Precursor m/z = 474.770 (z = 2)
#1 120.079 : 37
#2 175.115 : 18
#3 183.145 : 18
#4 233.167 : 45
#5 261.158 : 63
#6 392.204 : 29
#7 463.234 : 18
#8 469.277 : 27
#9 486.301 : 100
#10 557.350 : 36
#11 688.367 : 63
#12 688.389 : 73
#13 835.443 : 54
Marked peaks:
- 120.079: F immonium
- 233.167: a2
- 261.158: b2
- 392.204: b3
- 463.234: b4
- 469.277: y4-NH3
- 486.301: y4
- 688.389: y6
- 835.443: y7
Best match: IFMAPLTR (prob. 0.99)
Share of listed intensity explained: 77% | Bonds covered: 4 of 7 | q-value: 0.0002 | Taxon: Escherichia coli | Measured neutral mass: 947.525 Da

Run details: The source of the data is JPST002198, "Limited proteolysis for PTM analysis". The proteins underwent trypsin digestion. The peptides were measured on TripleTOF 5600.